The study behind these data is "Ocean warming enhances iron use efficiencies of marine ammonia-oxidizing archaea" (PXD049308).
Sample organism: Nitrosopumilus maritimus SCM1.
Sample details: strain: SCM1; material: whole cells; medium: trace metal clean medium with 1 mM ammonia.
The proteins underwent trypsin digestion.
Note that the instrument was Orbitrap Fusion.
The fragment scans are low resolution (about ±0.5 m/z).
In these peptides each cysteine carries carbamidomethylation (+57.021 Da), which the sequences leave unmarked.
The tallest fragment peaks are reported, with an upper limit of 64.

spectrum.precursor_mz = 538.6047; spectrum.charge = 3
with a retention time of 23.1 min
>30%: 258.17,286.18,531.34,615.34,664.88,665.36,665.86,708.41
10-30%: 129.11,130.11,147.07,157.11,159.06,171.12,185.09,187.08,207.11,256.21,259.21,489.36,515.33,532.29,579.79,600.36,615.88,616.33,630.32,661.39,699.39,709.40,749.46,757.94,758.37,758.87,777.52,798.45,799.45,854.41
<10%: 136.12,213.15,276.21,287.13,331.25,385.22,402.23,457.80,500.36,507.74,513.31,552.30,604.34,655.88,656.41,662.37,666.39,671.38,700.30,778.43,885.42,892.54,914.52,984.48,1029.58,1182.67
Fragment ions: y1+ (147.07) | y2+ (276.21) | y5+ (531.34) | y6+ (630.32) | y7+ (777.52) | y8+ (914.52) | y8++ (457.80) | y9+ (1029.58) | y9++ (515.33) | y10++ (579.79) | y11++ (615.34) | y12++ (664.88) | y13++ (757.94) | b2+ (286.18) | b3+ (385.22) | b8+ (984.48) | y1-H2O+ (129.11) | y5-H2O+ (513.31) | y12-H2O++ (655.88) | a2+ (258.17) | Imm-W (159.06) | y5+ iso1 (532.29) | y7+ iso1 (778.43)
What it could be:
* VWVAEDHFVPSAEK	99%
Mods: none | Elemental formula: C75H108N18O22 | Precursor error: +2.3 ppm | Backbone bonds with an ion: 11 of 13 | Taxon: Nitrosopumilus maritimus | Precursor neutral mass: 1612.792 Da | Order not shown by the fragments: P10-A12